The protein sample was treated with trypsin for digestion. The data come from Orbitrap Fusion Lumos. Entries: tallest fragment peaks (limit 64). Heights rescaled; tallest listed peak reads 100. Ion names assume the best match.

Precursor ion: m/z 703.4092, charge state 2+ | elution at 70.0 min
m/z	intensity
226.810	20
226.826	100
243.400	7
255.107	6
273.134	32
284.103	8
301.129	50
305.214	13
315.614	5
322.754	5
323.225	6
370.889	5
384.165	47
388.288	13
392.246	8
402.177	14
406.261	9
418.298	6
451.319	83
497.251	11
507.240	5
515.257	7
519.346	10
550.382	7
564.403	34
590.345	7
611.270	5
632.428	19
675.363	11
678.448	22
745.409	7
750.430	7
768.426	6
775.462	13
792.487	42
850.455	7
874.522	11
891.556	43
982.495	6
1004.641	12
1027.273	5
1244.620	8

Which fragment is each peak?
- 273.13: a2
- 284.10: b2-NH3
- 301.13: b2
- 305.21: cleaved tag
- 384.17: b3-H2O
- 402.18: b3
- 451.32: y1
- 497.25: b4-H2O
- 515.26: b4
- 564.40: y2
- 678.45: y3
- 775.46: y4-NH3
- 792.49: y4
- 874.52: y5-NH3
- 891.56: y5
- 1004.64: y6

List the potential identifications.
NWTIVNNLK[TMTpro] - 0.99